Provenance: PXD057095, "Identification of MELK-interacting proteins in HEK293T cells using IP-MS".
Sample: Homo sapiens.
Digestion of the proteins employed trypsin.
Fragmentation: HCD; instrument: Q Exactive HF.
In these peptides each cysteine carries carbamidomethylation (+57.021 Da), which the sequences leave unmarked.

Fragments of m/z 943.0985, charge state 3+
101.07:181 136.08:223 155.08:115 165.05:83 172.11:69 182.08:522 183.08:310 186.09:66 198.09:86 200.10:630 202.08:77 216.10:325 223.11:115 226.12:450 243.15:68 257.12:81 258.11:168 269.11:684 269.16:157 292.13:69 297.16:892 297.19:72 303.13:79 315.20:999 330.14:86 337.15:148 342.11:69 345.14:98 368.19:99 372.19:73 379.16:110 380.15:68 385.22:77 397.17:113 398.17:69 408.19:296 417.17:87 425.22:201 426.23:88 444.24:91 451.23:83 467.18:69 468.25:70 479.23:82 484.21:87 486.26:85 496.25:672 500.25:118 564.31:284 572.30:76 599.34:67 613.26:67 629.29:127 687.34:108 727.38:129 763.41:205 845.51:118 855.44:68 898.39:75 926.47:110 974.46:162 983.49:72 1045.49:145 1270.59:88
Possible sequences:
* AQPGAAPGIYQQSAEASSSQGTAANSQSY (prob. 90%)
PTMs: none; Precursor mass error: +1.6 ppm; Source protein: RNA-binding protein 10 (RBM10, P98175); Residues: 499-527; Measured neutral mass: 2826.274 Da; Specificity: one end was not made by the enzyme
Peak labels: 182.08 is y1 | 269.11 is y2 | 397.17 is y3 | 484.21 is y4 | 898.39 is y9 | 200.10 is b2 | 297.16 is b3 | 425.22 is b5 | 496.25 is b6 | 763.41 is b9 | 926.47 is b10 | 379.16 is y3-H2O | 380.15 is y3-NH3 | 467.18 is y4-NH3 | 183.08 is b2-NH3 | 337.15 is b4-NH3 | 408.19 is b5-NH3 | 479.23 is b6-NH3 | 172.11 is a2 | 269.16 is a3 | 468.25 is a6 | 155.08 is internal PG | 186.09 is internal QG | 198.09 is internal QS-H2O | 202.08 is internal NS | 216.10 is internal QS | 226.12 is internal QP | 257.12 is internal QQ | 292.13 is internal YQ | 303.13 is internal SSQ | 330.14 is internal NSQ | 417.17 is internal NSQS | 451.23 is internal PGAAPG | 687.34 is internal PGIYQQ | 101.07 is imm. Q | 136.08 is imm. Y